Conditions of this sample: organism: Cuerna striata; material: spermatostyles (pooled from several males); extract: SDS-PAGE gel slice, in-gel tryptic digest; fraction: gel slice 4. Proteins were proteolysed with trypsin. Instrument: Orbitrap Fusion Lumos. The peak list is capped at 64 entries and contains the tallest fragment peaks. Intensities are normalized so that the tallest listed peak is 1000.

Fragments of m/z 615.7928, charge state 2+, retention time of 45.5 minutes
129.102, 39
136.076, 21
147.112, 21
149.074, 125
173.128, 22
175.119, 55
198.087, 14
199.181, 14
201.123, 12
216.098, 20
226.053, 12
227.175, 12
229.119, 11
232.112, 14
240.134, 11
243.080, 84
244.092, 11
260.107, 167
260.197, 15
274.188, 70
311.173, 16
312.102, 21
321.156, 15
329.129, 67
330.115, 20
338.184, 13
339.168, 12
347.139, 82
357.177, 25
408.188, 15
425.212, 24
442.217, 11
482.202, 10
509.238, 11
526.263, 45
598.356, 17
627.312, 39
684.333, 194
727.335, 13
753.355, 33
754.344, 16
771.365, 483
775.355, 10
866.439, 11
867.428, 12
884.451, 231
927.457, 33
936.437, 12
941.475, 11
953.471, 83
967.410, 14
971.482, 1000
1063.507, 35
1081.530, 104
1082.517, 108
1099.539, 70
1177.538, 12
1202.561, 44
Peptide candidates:
1. MQSLSGTTSYR 0.99
PTMs: none
Theoretical neutral mass: 1229.5710 Da
Matched intensity: 83%
Residues whose order the peaks leave open: none
Identified fragments: y1 +R (175.119); y2 +Y (338.184); y3 +S (425.212); y4 +T (526.263); y5 +T (627.312); y6 +G (684.333); y7 +S (771.365); y8 +L (884.451); y9 +S (971.482); y10 +Q (1099.539); b2 +MQ (260.107); b3 +S (347.139); y2-NH3 (321.156); y3-NH3 (408.188); y4-NH3 (509.238); y7-H2O (753.355); y7-NH3 (754.344); y8-H2O (866.439); y8-NH3 (867.428); y9-H2O (953.471); y10-H2O (1081.530); y10-NH3 (1082.517); b2-NH3 (243.080); b3-H2O (329.129); b3-NH3 (330.115); b4-H2O (442.217); a2 (232.112); int(SL-CO) (173.128); int(QS-H2O) (198.087); int(SL) (201.123); int(QS) (216.098); immonium Y (136.076)